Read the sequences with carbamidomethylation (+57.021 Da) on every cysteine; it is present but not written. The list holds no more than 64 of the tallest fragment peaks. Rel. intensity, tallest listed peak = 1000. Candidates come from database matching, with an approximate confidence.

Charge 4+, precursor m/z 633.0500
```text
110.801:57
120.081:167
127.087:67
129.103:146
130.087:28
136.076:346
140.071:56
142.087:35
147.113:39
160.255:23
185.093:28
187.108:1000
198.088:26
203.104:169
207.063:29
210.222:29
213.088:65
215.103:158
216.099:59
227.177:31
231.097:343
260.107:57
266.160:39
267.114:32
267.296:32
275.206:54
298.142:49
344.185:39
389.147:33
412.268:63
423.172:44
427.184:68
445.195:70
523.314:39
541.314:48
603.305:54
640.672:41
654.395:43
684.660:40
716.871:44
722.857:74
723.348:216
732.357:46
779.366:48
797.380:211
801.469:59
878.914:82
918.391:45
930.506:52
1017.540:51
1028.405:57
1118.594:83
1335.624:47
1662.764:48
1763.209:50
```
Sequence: DVTELSQYMQESTSEFLEHKK (confidence 99%)
Calculated mass: 2528.1741 Da; Precursor mass error: -1.3 ppm; Bonds covered: 14 of 20; Protein: Dystonin (DST, Q03001); Location: 4298-4318; Protein's organism: Homo sapiens; Precursor neutral mass: 2528.171 Da; Order taken from the database: D1-V2, T3-E4, L5-Q7, M9-E11
Assignments: 120.081 is Imm-F, 129.103 is y1-H2O, 130.087 is y1-NH3, 136.076 is Imm-Y, 147.113 is y1, 187.108 is a2, 198.088 is internal SQ-H2O, 203.104 is internal TE-CO, 213.088 is internal TE-H2O, 215.103 is b2, 216.099 is internal SQ, 231.097 is internal TE, 260.107 is internal MQ, 266.160 is internal HK, 275.206 is y2, 298.142 is b3-H2O, 344.185 is internal TEL, 389.147 is internal MQE, 412.268 is y3, 423.172 is internal QYM, 427.184 is b4-H2O, 445.195 is b4, 541.314 is y4, 603.305 is y10(2+), 654.395 is y5, 722.857 is y12-H2O(2+), 723.348 is y12-NH3(2+), 797.380 is y13(2+), 801.469 is y6, 878.914 is y14(2+), 930.506 is y7, 1017.540 is y8, 1118.594 is y9

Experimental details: Sample origin: Homo sapiens. Protease for the digest: trypsin. Fragmentation: HCD.